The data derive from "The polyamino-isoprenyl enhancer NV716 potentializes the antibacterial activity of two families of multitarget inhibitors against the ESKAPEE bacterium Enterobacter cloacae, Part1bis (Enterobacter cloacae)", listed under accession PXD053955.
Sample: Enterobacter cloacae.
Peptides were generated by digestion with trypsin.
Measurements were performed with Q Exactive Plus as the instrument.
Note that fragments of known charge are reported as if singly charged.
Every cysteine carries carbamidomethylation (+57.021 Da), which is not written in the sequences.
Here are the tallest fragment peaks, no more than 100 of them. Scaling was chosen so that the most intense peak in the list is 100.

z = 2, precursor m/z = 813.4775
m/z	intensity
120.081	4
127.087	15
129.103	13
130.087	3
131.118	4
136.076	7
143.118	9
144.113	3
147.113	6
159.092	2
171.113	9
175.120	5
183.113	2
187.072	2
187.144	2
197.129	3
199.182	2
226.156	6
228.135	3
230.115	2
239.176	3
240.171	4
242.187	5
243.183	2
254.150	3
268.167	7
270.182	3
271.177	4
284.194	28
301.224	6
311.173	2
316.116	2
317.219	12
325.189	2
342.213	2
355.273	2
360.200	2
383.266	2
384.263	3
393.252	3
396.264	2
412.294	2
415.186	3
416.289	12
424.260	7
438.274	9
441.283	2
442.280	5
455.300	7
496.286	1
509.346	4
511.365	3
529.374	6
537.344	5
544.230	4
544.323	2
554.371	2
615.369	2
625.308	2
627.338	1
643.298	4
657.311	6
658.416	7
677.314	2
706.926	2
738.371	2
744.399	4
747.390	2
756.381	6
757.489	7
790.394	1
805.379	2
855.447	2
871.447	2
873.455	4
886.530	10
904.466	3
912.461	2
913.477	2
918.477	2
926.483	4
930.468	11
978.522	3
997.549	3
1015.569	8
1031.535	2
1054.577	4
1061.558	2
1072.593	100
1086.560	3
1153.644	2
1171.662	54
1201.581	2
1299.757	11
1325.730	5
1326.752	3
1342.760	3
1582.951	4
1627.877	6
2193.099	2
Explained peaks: 147.11 is y1, 317.22 is y3, 416.29 is y4, 529.37 is y5, 658.42 is y6, 757.49 is y7, 886.53 is y8, 1015.57 is y9, 1072.59 is y10, 1171.66 is y11, 1342.76 is y12, 171.11 is b2, 284.19 is b3, 455.30 is b4, 554.37 is b5, 129.10 is y1-H2O, 130.09 is y1-NH3, 242.19 is y2-H2O, 1054.58 is y10-H2O, 1153.64 is y11-H2O, 1325.73 is y12-NH3, 438.27 is b4-NH3, 537.34 is b5-NH3, 143.12 is a2, 187.07 is internal GE, 243.18 is internal K(+43.01)V-CO, 270.18 is internal IVG, 271.18 is internal K(+43.01)V, 316.12 is internal GEE, 383.27 is internal IVGI, 384.26 is internal IK(+43.01)V, 415.19 is internal VGEE, 441.28 is internal IK(+43.01)VG
What it could be:
  GIIK(+43.01)VGEEVEIVGIK: probable
PTMs: carbamylation on K4 | Calculated monoisotopic mass: 1624.9400 Da | Bonds covered: 12 of 14 | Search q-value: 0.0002 | Order not shown by the fragments: G1-I2, G13-I14